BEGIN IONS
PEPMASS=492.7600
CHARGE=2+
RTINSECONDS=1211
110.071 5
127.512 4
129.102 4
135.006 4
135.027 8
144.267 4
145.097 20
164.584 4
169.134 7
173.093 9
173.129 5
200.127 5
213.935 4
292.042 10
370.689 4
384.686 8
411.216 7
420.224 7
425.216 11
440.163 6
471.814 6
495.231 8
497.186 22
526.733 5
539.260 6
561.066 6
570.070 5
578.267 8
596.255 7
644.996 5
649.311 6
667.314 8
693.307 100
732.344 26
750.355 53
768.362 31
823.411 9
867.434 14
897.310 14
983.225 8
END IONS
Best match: TATQHQTVV
Reliability: very high
Runners-up: n/a
PTMs: none | Chemical formula: C41H69N13O15 | Bond coverage: 5 of 8 | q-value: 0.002 | Protein match: Signal-induced proliferation-associated 1-like protein 2 (SIPA1L2, Q9P2F8) | Location: 1429-1437 | Species: Homo sapiens | Measured neutral mass: 983.505 Da | Order not fixed by the main ion series: T1-A2, T3-H5
Labelled peaks: imm(H) = 110.071, a2 = 145.097, b2 = 173.093, b7(2+) = 384.686, b8-18(2+) = 425.216, int(TQHQ) = 495.231, b5 = 539.260, b6-18 = 649.311, b6 = 667.314, b7-18 = 750.355, b7 = 768.362, b8 = 867.434

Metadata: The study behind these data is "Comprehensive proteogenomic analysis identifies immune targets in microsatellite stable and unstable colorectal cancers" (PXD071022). Organism: Homo sapiens. Sample conditions: material: primary tumor tissue (colon); clinical group: gastrointestinal stromal tumor; extract: HLA class I peptides (W6/32 immunoprecipitation). Proteolytic digestion was not part of the sample preparation. The mass spectrometer used for acquisition was Orbitrap Ascend.